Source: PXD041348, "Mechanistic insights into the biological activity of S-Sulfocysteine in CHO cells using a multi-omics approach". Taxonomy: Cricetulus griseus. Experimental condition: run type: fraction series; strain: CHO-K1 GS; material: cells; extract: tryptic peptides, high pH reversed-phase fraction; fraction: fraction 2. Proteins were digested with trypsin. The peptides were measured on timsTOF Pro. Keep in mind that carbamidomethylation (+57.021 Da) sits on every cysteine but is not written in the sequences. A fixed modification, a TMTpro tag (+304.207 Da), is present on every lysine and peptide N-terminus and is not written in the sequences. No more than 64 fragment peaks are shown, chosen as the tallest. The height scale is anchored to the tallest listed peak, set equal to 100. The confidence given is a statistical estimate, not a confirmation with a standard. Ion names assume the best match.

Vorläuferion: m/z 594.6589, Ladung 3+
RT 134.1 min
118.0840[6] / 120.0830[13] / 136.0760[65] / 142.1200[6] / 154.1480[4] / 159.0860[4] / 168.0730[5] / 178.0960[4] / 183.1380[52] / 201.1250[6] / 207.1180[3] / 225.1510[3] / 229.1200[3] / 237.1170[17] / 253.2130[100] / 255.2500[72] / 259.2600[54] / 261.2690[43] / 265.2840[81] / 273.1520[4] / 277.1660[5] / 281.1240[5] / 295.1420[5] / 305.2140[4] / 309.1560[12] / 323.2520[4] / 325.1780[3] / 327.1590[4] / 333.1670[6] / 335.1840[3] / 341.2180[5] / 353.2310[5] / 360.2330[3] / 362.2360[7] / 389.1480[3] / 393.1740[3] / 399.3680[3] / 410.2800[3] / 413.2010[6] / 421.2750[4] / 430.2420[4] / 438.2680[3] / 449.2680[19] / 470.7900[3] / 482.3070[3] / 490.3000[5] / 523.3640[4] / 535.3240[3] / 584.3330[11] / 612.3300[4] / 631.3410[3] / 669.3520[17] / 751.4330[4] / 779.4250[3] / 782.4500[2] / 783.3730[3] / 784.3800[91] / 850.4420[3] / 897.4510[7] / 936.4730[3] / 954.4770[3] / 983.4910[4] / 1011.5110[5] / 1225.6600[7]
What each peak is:
118.08,y1 +V
362.24,b1 +G
449.27,b2 +S
612.33,b3 +Y
669.35,b4 +G
784.38,b5 +D
954.48,b7 +LG
1011.51,b8 +G
229.12,y2-17
936.47,b7-18
421.28,a2
584.33,a3
136.08,immonium Y
305.21,cleaved tag
Candidate: GSYGDLGGPIITTQV (prob. 0.99)
Modifications: only the fixed ones
Chemical formula: C73[13C]7H129N17[15N]2O26
Monoisotopic mass: 1780.9532 Da
Error: +1.0 ppm
Share of listed intensity explained: 29%
Cleavages seen: 8 of 14
Precursor neutral mass: 1780.955 Da